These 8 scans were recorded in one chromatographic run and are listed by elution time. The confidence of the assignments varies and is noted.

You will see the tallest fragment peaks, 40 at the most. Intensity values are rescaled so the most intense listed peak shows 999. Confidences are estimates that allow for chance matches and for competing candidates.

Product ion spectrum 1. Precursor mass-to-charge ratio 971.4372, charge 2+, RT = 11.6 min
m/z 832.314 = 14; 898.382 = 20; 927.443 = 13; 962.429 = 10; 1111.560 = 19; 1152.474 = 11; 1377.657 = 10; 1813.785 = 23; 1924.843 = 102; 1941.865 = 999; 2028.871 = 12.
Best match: SC(+57.02)SVMHEALHNHYTQK [probable]
Mods: carbamidomethylation on C2; Error: -1.2 ppm; Specificity: one end was not made by the enzyme
Peak annotations: 898.38 (b_15 2+), 927.44 (y_7), 962.43 (precursor-H2O 2+), 1111.56 (y_9), 1152.47 (b_10), 1377.66 (y_11), 1941.87 (precursor)

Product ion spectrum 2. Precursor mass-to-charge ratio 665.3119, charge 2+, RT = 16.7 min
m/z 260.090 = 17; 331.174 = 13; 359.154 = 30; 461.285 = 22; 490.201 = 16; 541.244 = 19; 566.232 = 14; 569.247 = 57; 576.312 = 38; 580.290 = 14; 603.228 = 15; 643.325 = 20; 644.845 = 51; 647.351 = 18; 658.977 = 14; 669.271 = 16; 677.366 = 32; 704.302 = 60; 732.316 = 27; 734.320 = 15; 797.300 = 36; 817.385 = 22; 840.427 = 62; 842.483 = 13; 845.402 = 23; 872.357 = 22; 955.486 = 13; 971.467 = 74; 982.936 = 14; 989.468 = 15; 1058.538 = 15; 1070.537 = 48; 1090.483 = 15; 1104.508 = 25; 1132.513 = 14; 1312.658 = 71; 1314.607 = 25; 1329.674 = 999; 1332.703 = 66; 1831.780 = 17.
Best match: (+57.02)-SDVMYTDWKK [uncertain]; or SD(+57.02)VMYTDWKK [outside chance]
Localization is not certain.
Peak annotations (top candidate): 260.09 (b_2), 359.15 (b_3), 461.29 (y_3), 490.20 (b_4), 576.31 (y_4), 677.37 (y_5), 840.43 (y_6), 971.47 (y_7), 1070.54 (y_8)

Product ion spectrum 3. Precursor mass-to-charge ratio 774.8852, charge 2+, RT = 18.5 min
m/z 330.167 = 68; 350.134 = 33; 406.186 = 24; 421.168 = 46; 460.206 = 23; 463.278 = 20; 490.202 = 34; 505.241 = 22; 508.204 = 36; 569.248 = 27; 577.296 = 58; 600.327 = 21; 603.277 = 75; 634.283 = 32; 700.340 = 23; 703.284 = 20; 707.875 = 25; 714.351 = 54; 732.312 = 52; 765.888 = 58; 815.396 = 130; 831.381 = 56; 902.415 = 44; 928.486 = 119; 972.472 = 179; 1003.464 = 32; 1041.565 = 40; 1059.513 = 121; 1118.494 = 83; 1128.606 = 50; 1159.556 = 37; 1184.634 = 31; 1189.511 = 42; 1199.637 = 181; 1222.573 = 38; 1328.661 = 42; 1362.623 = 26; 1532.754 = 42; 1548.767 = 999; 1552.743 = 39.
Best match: (+57.02)-YEASILTHDSSIR [favoured]; or YE(+57.02)ASILTHDSSIR [outside chance]
Localization is not certain.
Source protein: Fibrinogen gamma chain (FGG, P02679)
Peak annotations (top candidate): 350.13 (b_2), 421.17 (b_3), 490.20 (b_4-H2O), 508.20 (b_4), 577.30 (y_5), 600.33 (y_11 2+), 603.28 (b_5-H2O), 714.35 (y_6), 765.89 (precursor-H2O 2+), 815.40 (y_7), 928.49 (y_8), 972.47 (b_8), 1041.57 (y_9), 1128.61 (y_10), 1199.64 (y_11), 1328.66 (y_12), 1548.77 (precursor)

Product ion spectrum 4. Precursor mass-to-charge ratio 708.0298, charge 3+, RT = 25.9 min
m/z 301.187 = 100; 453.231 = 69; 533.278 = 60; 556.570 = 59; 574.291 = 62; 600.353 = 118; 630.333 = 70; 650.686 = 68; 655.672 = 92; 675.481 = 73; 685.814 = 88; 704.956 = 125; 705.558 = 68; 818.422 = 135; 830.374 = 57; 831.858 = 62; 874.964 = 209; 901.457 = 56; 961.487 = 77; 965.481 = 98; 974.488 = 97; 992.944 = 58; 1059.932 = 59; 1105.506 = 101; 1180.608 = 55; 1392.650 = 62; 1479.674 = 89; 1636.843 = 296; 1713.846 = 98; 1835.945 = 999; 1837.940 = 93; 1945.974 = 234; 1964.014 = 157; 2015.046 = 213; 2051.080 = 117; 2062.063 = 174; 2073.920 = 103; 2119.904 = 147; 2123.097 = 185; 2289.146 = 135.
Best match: ASQSINTWLAW(+15.99)YQQKPGK [outside chance]; or ASQSINTW(+15.99)LAWYQQKPGK [outside chance]; or ASQSINTWLAWYQQKP(+15.99)GK [outside chance]
Localization is not certain.
Peak annotations (top candidate): 301.19 (y_3), 818.42 (y_13 2+), 874.96 (y_14 2+), 1835.95 (y_15), 1964.01 (y_16)

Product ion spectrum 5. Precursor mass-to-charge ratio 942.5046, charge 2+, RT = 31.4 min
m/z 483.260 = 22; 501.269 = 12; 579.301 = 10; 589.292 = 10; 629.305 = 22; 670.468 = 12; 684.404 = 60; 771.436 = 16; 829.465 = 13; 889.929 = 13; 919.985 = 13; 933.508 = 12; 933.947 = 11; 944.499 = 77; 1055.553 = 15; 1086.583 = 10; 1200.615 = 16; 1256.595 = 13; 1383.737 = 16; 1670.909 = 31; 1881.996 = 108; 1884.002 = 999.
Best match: (+57.02)-GVTSVSQIFHSPDLAIR [outside chance]
Peak annotations: 483.26 (b_5-H2O), 501.27 (b_5), 684.40 (y_6), 771.44 (y_7), 933.51 (precursor-H2O 2+), 1055.55 (y_9), 1200.62 (b_11), 1383.74 (y_12), 1670.91 (y_15), 1884.00 (precursor)

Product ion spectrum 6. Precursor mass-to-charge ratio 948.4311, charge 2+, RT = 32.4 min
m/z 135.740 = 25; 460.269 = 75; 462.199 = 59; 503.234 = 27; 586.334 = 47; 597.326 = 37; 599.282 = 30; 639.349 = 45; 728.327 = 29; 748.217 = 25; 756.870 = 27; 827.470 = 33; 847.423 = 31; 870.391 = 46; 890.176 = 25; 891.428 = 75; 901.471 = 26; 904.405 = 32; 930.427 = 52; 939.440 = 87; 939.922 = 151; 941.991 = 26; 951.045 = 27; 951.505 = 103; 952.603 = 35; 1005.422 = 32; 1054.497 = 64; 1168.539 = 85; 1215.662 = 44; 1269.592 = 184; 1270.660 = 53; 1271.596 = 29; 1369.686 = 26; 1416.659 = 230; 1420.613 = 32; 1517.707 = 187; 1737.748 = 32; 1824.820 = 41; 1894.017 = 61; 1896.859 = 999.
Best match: no reliable match

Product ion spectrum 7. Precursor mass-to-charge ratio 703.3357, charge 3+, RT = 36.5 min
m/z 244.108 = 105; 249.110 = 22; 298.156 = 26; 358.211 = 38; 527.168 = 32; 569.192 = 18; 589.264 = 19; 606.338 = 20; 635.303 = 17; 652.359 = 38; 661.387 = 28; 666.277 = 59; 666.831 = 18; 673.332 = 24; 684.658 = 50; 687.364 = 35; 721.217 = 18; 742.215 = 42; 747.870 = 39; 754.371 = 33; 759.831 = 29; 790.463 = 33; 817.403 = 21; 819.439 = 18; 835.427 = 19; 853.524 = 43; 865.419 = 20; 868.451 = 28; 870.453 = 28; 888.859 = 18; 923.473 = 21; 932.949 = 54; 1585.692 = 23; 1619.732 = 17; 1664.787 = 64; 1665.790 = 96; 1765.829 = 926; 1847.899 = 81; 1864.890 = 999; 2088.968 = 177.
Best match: GWVTDGFSSLKDYW(+31.99)STVK [outside chance]
Peak annotations: 244.11 (b_2), 635.30 (y_5-NH3), 673.33 (y_11 2+), 932.95 (y_16 2+), 1664.79 (y_14), 1665.79 (y_14 M+1), 1765.83 (y_15), 1864.89 (y_16)

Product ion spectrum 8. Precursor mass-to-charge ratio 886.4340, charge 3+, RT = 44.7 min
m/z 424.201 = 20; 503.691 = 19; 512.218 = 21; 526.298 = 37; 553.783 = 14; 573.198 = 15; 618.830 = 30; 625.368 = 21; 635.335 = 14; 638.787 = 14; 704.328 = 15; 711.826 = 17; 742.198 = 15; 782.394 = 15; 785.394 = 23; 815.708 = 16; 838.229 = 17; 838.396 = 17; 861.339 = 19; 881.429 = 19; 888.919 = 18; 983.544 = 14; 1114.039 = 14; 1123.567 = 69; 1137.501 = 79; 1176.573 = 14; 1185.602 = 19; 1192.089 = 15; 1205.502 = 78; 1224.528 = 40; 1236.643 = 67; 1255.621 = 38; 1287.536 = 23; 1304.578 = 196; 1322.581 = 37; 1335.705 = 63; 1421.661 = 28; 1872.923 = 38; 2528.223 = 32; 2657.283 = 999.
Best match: RMPC(+57.02)AEDYLSVVLN(-17.03)QLC(+57.02)VLHEK [outside chance]; or RMPC(+57.02)AEDYLSVVLNQ(-17.03)LC(+57.02)VLHEK [outside chance]
Localization is not certain.
Peak annotations (top candidate): 503.69 (b_8-NH3 2+), 526.30 (y_4), 573.20 (internal-PC(+57.02)AED), 618.83 (y_10 2+), 625.37 (y_5), 785.39 (y_6), 1114.04 (b_19-H2O 2+), 1123.57 (y_9), 1176.57 (y_20-H2O 2+), 1205.50 (b_10-H2O), 1236.64 (y_10), 1304.58 (b_11-H2O), 1322.58 (b_11), 1335.71 (y_11), 1421.66 (b_12), 1872.92 (b_16), 2657.28 (precursor)

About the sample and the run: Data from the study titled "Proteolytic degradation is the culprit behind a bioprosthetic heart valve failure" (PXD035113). Origin (species): Homo sapiens. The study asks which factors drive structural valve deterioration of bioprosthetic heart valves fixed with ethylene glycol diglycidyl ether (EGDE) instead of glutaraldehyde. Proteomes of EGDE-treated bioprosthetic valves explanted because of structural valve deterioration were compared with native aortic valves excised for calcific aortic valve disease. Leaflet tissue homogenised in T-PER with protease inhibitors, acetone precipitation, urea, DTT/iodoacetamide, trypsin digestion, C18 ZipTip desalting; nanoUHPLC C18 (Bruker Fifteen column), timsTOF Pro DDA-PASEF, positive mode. The peptides result from digestion with trypsin.